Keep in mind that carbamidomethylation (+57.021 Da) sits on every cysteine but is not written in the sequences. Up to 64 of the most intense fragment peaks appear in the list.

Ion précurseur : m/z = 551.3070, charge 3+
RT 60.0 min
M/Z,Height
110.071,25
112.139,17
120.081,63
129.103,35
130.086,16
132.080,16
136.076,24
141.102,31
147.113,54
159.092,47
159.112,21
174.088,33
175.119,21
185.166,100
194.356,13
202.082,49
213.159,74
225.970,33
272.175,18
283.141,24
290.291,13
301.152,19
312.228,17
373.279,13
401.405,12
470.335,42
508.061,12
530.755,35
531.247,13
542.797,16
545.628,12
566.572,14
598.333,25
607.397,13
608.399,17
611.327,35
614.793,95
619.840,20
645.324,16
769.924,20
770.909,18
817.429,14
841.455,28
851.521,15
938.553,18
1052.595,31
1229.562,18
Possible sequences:
#1 NSVLWNSMIHPLLK	0.99
Modifications: none | Chemical formula: C76H122N20O19S | Calculated mass: 1650.8916 Da | Precursor mass error: +4.6 ppm | Bond coverage: 10 of 13 | Observed mass: 1650.899 Da
Interpreted peaks: {"immonium H": 110.07, "y1-H2O": 129.10, "y1-NH3": 130.09, "y1": 147.11, "immonium W": 159.09, "a2": 174.09, "b2": 202.08, "b3-H2O": 283.14, "b3": 301.15, "y3": 373.28, "y4": 470.34, "precursor-NH3+++": 545.63, "y5": 607.40, "y10-NH3++": 611.33, "y10++": 619.84, "y7": 851.52, "y8": 938.55, "y9": 1052.60}

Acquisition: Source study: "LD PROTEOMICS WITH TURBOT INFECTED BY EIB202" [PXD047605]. Source organism: Scophthalmus maximus. Recorded for this sample: material: liver lipid droplets; time: 48 hours post-injection; treatment: PBS injection (control). Proteolytic enzyme: trypsin. How were the spectra acquired? On Q Exactive HF, using HCD.